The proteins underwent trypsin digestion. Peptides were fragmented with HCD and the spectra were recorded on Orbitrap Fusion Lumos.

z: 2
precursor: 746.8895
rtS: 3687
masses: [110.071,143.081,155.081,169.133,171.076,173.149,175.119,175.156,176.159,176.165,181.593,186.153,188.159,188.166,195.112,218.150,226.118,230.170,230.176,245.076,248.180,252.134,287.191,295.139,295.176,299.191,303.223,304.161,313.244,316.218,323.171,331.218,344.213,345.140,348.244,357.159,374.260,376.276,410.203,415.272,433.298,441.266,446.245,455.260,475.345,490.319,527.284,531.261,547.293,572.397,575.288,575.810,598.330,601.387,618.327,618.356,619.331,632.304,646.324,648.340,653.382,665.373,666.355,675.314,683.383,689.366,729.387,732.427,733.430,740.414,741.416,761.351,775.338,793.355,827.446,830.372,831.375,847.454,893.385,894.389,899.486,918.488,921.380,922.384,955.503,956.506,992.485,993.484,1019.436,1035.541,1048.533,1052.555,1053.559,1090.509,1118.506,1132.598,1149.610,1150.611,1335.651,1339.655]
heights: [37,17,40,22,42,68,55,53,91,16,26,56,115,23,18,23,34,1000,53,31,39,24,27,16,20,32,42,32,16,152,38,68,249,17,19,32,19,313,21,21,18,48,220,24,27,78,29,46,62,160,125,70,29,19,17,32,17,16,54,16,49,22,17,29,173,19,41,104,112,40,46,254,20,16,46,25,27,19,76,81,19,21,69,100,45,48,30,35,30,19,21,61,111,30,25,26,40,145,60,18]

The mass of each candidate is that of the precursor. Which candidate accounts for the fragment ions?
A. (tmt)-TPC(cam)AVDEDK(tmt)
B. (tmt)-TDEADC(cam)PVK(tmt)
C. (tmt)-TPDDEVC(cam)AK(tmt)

(tmt)-TDEADC(cam)PVK(tmt), listed as B. In terms of matched b and y ions, the counts are 2 for A, 12 for B and 2 for C.

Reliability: 99%
Identified fragments: 230.17 = cleaved tag | 303.22 = a(1) | 331.22 = b(1) | 357.16 = int C(cam)PV | 376.28 = y(1) | 446.25 = b(2) | 475.35 = y(2) | 547.29 = a(3) | 572.40 = y(3) | 575.29 = b(3) | 618.33 = a(4) | 646.32 = b(4) | 732.43 = y(4) | 761.35 = b(5) | 847.45 = y(5) | 893.39 = a(6) | 894.39 = a(6) iso1 | 918.49 = y(6) | 921.38 = b(6)
Probably mixed in: (tmt)-NPPGASSYNK(tmt) [z=2] - 441.27 = b(2) | 490.32 = y(2) | 653.38 = y(3) | 740.41 = y(4) | 827.45 = y(5) | 955.50 = y(7) | 1052.56 = y(8) | 1149.61 = y(9)